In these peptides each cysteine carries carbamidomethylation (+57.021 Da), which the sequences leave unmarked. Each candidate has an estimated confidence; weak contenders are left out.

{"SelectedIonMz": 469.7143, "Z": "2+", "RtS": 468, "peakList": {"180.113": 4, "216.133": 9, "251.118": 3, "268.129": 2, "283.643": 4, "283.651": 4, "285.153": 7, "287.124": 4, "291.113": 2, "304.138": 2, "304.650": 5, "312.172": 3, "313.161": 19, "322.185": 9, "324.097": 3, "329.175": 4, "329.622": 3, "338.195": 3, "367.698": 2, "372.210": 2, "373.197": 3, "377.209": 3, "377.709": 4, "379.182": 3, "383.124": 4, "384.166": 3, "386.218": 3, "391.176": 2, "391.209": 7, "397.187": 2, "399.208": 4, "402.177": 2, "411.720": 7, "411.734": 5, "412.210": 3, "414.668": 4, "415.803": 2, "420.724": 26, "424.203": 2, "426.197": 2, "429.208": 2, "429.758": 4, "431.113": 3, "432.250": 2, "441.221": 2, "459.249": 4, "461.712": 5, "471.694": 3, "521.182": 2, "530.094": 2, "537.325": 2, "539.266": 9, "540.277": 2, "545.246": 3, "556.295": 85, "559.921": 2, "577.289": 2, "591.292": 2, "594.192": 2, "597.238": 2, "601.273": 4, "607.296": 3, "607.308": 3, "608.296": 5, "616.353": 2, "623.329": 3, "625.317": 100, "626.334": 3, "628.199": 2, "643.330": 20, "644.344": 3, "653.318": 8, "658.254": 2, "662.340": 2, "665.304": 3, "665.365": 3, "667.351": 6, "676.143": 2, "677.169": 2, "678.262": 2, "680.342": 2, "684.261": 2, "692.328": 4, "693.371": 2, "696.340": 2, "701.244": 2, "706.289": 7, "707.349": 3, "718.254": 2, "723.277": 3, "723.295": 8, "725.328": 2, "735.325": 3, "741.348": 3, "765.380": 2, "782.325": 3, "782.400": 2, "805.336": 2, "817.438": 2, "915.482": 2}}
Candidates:
#1 SKS(+79.97)PHFR, high, 99%
Modifications: phosphorylation on S3 | Elemental formula: C38H60N13O13P | Theoretical neutral mass: 937.4171 Da | Precursor error: -3.3 ppm | Intensity explained: 49% | Bond coverage: 4 of 6 | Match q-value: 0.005 | Source protein: Probable RNA-binding protein 23 (RBM23, Q86U06) | Position in protein: 140-146 | Neutral mass: 937.414 Da | Specificity: one end was not made by the enzyme | Residues the ladder does not order: P4-H5, F6-R7
Annotation: 216.133 b2; 285.153 b3-98; 313.161 y5-98^2; 322.185 y2; 377.209 y6-98^2; 420.724 precursor-98^2; 426.197 y6^2; 539.266 y4-17; 556.295 y4; 625.317 y5-98; 723.295 y5

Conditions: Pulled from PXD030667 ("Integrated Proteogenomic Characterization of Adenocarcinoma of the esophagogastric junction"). The sample was taken from Homo sapiens. Cleavage enzyme: trypsin. Instrument of acquisition: autoflex.